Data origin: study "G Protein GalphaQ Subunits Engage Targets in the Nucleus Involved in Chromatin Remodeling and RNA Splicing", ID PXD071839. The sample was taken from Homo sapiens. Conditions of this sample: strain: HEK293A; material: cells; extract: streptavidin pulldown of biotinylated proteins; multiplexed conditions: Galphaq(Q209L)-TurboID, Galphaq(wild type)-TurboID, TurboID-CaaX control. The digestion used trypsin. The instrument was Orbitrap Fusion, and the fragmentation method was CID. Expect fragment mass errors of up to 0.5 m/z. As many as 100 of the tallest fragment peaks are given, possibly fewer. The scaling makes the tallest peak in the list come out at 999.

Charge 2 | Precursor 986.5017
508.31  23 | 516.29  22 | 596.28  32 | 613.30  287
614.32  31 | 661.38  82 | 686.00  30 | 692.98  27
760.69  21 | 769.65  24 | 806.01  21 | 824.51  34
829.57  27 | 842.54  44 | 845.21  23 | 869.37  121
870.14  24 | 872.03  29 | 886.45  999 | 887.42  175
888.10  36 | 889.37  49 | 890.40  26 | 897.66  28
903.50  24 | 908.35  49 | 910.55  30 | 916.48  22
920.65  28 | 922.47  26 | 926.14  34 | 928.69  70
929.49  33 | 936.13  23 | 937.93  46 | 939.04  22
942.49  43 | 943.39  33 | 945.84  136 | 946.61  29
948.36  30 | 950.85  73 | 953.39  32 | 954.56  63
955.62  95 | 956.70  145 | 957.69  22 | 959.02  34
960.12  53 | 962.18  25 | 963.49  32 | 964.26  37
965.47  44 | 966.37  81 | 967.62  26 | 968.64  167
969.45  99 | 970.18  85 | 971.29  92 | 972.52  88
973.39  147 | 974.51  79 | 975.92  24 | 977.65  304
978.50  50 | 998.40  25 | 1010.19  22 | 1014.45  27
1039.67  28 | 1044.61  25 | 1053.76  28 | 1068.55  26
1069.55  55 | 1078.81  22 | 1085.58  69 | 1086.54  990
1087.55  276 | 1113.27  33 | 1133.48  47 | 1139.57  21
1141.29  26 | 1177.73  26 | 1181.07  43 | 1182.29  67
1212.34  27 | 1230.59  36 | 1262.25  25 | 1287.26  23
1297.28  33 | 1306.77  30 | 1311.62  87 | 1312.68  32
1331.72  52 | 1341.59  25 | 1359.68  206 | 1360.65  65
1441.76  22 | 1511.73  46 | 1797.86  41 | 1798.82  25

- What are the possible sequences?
  (+304.21)-RAEYFDGSEPVQNR - 99%

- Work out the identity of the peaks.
  516.29: y4 | 596.28: y5-17 | 613.30: y5 | 614.32: y5 M+1 | 661.38: b3 | 824.51: b4 | 869.37: y8-17 | 886.45: y8 | 887.42: y8 M+1 | 954.56: b5-17 | 977.65: parent-18^2+ | 1068.55: b6-18 | 1069.55: b6-17 | 1086.54: b6 | 1087.55: b6 M+1 | 1230.59: b8 | 1311.62: y11 | 1312.68: y11 M+1 | 1341.59: b9-18 | 1359.68: b9 | 1360.65: b9 M+1 | 1511.73: y13 | 1797.86: b13 | 1798.82: b13 M+1

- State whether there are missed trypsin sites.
  1 left uncut: after R1.

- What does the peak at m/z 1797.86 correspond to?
  The ion at m/z 1797.86 is b13, corresponding to the first 13 residues (RAEYFDGSEPVQN), charge 1+.